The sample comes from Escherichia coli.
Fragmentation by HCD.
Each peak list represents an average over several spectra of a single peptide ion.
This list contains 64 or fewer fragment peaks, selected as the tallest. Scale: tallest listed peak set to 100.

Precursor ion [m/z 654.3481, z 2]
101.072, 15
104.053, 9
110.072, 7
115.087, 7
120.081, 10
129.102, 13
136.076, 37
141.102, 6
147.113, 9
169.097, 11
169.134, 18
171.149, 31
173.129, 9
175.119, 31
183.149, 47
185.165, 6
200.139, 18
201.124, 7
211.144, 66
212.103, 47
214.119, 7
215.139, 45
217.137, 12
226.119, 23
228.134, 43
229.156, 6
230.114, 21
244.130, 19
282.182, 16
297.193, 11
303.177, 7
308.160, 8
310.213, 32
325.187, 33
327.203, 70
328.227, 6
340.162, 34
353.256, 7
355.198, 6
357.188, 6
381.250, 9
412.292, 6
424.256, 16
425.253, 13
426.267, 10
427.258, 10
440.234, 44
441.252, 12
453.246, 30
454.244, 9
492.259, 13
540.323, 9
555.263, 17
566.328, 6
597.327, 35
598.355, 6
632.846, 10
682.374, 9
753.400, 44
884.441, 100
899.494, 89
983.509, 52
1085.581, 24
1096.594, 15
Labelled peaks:
| m/z | ion |
|---|---|
| 175.119 | y1 |
| 303.177 | y2 |
| 440.234 | y3 |
| 555.263 | y4 |
| 753.400 | y6 |
| 884.441 | y7 |
| 983.509 | y8 |
| 492.259 | y8(2+) |
| 1096.594 | y9 |
| 597.327 | y10(2+) |
| 212.103 | b2 |
| 325.187 | b3 |
| 424.256 | b4 |
| 297.193 | a3 |
| 310.213 | PLV internal |
| 441.252 | PLVM internal |
| 540.323 | PLVMV internal |
| 101.072 | imm Q |
| 104.053 | imm M |
| 110.072 | imm H |
Peptide matches:
  (carb)-APLVMVVDHQR (99%)
PTMs: carbamylation on the N-terminus; Formula: C56H94N18O16S; Calculated monoisotopic mass: 1306.6816 Da; Intensity explained: 39%; Taxon: Escherichia coli